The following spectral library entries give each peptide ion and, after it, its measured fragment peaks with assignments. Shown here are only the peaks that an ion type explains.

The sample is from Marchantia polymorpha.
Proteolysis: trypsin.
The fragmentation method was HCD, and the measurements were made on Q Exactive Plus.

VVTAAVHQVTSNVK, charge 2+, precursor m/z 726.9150
110.072	22	H immonium
129.102	100	y1-H2O
130.086	13	y1-NH3
147.113	59	y1
171.149	52	a2
173.091	8	internal TA
199.144	51	b2
226.119	13	internal TAA-H2O
244.129	27	internal TAA
246.182	15	y2
282.180	10	b3-H2O
300.192	20	b3
343.196	26	y3-NH3
353.218	16	b4-H2O
371.230	12	b4
414.272	11	a5
424.258	15	b5-H2O
430.230	16	y4-NH3
442.264	35	b5
447.258	12	y4
456.747	26	y8^2+
541.334	12	b6
541.800	12	y10^2+
548.307	19	y5
577.320	32	y11^2+
627.843	92	y12^2+
647.372	17	y6
677.370	35	y13^2+
678.395	9	b7
717.899	20	p-H2O^2+
758.411	7	y7-NH3
775.426	31	y7
806.453	9	b8
905.520	18	b9
912.487	89	y8
1011.554	38	y9
1082.592	24	y10
1153.623	17	y11
1189.630	9	b12-H2O
1207.631	15	b12
1254.681	57	y12
1306.707	10	b13
Confidence in the match: 0.99

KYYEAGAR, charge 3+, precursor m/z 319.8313
101.071	15	internal AG-CO
101.108	5	a1
102.055	32	E immonium
112.087	10	R-NH3 immonium
129.066	9	internal AG
136.076	100	Y immonium
152.092	4	y3^2+
158.092	25	y1-NH3
175.119	79	y1
229.131	10	y2-NH3
246.156	19	y2
274.155	8	b2-H2O
286.152	9	y3-NH3
292.166	8	b2
293.113	4	internal YE
303.177	98	y3
357.188	4	y4-NH3
374.214	36	y4
427.233	5	a3
437.217	13	b3-H2O
455.229	24	b3
485.244	11	y5-H2O
566.262	8	b4-H2O
584.269	10	b4
Confidence in the match: 0.99

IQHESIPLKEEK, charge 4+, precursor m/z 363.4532
101.071	8	Q immonium
102.055	12	E immonium
110.071	25	H immonium
129.102	100	y1-H2O
130.086	36	y1-NH3
147.113	42	y1
248.480	7	y6^3+
258.144	29	y2-H2O
276.156	19	y2
339.239	9	internal PLK
372.218	83	y6^2+
379.209	8	b3
387.187	33	y3-H2O
403.886	9	y10^3+
405.196	25	y3
468.283	15	internal PLKE
482.197	12	internal QHES
515.277	9	y4-H2O
533.292	47	y4
577.271	22	b5-H2O
578.260	12	b5-NH3
595.286	18	b5
597.326	11	internal PLKEE
646.376	31	y5
743.429	56	y6
Confidence in the match: 0.99

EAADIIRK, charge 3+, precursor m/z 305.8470
102.055	10	a1
112.087	5	R-NH3 immonium
129.102	35	y1-H2O
130.086	20	y1-NH3
147.112	31	y1
173.091	5	a2
183.076	27	b2-H2O
208.653	8	y3^2+
258.108	7	internal AAD
265.194	50	y4^2+
286.187	6	y2-NH3
300.155	6	internal ADI
303.214	25	y2
322.708	61	y5^2+
349.220	5	y6-H2O^2+
358.226	80	y6^2+
393.745	18	y7^2+
399.274	5	y3-NH3
416.297	100	y3
529.381	52	y4
644.408	53	y5
Confidence in the match: 0.99